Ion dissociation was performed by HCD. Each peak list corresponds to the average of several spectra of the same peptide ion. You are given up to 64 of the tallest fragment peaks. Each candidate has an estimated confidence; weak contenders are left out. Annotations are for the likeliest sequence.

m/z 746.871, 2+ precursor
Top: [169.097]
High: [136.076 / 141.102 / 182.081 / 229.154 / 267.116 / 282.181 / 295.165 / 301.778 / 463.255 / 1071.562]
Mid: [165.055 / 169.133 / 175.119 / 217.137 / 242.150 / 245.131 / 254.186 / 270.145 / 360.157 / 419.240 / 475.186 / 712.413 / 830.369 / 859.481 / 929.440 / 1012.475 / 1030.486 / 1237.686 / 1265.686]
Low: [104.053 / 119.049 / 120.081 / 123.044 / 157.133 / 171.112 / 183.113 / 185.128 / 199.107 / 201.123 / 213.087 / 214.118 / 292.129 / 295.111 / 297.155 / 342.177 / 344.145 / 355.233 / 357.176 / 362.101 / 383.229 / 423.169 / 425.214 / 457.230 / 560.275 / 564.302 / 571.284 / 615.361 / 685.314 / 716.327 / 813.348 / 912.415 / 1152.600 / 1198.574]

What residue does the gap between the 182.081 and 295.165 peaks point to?
Gap: 113.084 | Match: leucine or isoleucine (L/I) | Residue mass: 113.084

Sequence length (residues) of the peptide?
The peptide is 14 residues long.

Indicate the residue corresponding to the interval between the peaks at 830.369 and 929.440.
Between the peaks lies a gap of 99.071, matching valine (V), for which the residue mass is 99.068.

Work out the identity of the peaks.
y1: 182.081
y2: 295.165
y4: 463.255
y5: 564.302
b2: 245.131
b3: 360.157
b4: 475.186
b7: 716.327
b8: 830.369
b9: 929.440
b10: 1030.486
b12: 1198.574
b8-17: 813.348
b9-17: 912.415
b10-18: 1012.475
a2: 217.137
internal LGA: 242.150
internal TPA: 270.145
internal PAI: 282.181
internal GANV: 342.177
internal DDL: 344.145
internal DLGA: 357.176
internal MDD: 362.101
internal TPAI: 383.229
imm. M: 104.053
imm. Y: 136.076

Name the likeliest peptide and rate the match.
LMDDLGANVTPAIY
Conf.: firm, 99%